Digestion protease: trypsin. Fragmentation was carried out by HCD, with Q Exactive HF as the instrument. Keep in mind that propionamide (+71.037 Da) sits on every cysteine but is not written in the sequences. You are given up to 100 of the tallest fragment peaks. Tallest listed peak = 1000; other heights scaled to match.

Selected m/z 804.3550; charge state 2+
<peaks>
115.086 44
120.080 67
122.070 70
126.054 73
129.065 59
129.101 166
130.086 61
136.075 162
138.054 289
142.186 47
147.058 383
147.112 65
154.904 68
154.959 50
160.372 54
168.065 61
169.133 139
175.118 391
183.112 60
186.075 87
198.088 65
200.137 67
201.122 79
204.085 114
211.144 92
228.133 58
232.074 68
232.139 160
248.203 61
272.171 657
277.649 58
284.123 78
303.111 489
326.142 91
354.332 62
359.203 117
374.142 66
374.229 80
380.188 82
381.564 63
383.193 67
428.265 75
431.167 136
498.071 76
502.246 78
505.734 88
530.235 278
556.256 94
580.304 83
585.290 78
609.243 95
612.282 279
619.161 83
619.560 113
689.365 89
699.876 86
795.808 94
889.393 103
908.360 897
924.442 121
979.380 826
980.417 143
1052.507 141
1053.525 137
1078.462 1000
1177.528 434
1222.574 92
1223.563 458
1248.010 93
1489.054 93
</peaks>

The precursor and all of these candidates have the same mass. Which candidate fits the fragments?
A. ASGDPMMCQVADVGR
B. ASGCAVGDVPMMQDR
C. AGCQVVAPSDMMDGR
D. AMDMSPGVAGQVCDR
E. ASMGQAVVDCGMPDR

The answer is C.

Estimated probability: 99%
Fragment assignments:
m/z 129.065: b2+
m/z 175.118: y1+
m/z 200.137: int QV-CO
m/z 228.133: int QV
m/z 232.074: int GC
m/z 232.139: y2+
m/z 303.111: b3+
m/z 431.167: b4+
m/z 530.235: b5+
m/z 609.243: y5+
m/z 612.282: b6-NH3+
m/z 908.360: y8+
m/z 979.380: y9+
m/z 1078.462: y10+
m/z 1177.528: y11+